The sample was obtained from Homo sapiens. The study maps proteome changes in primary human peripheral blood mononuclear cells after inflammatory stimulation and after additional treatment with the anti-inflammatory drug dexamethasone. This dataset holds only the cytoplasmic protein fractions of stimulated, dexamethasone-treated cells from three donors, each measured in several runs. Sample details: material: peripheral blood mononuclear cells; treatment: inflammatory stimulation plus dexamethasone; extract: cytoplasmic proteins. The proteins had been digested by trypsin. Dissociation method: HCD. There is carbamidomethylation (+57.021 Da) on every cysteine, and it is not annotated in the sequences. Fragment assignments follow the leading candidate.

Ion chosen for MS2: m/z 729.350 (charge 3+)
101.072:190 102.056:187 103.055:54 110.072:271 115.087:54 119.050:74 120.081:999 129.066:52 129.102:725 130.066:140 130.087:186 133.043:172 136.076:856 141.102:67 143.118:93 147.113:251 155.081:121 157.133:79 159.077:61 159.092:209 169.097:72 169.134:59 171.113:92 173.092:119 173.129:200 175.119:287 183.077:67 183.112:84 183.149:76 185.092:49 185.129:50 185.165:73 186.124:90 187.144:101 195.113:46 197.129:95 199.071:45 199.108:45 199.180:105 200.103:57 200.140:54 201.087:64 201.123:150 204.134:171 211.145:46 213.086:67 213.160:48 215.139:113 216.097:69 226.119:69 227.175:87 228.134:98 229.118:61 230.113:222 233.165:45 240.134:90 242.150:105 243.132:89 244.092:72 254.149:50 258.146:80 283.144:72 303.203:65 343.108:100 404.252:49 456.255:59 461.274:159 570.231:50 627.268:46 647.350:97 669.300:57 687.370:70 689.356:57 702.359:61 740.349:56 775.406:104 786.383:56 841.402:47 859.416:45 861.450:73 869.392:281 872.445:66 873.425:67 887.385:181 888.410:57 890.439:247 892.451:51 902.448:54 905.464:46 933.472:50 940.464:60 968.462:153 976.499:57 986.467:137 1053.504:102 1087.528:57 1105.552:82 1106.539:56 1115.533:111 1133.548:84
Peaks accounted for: 147.113 is y1 +K | 204.134 is y2 +G | 303.203 is y3 +V | 404.252 is y4 +T | 461.274 is y5 +G | 647.350 is y6 +W | 775.406 is y8 +GA | 890.439 is y9 +N(deam) | 1053.504 is y10 +Y | 201.087 is b2 +EA | 986.467 is b9 | 1133.548 is b10 +F | 129.102 is y1-18 | 130.087 is y1-17 | 186.124 is y2-18 | 873.425 is y9-17 | 183.077 is b2-18 | 343.108 is b3-18 | 627.268 is b6-18 | 740.349 is b7-18 | 869.392 is b8-18 | 968.462 is b9-18 | 1115.533 is b10-18 | 102.056 is a1 | 173.092 is a2 | 1105.552 is a10 | 101.072 is internal-AG-28 | 129.066 is internal-AG | 159.077 is internal-GT | 173.129 is internal-TV-28 | 183.112 is internal-TV-18 | 201.123 is internal-TV | 215.139 is internal-LE-28 | 229.118 is internal-EV | 240.134 is internal-GTV-18 | 243.132 is internal-LE | 244.092 is internal-N(deam)GA | 258.146 is internal-GTV | 456.255 is internal-GRLE | 120.081 is imm. F | 133.043 is imm. C(cam) | 136.076 is imm. Y | 159.092 is imm. W
Match: EACAGRLEVFYN(deam)GAWGTVGK, probability 0.99
Mods: deamidation on N12; Elemental formula: C97H144N26O30S; Calculated mass: 2185.0262 Da; Backbone bonds with an ion: 11 of 19; Organism: Homo sapiens; Measured neutral mass: 2185.028 Da; Order not shown by the fragments: E1-A2, C3-V9, G13-A14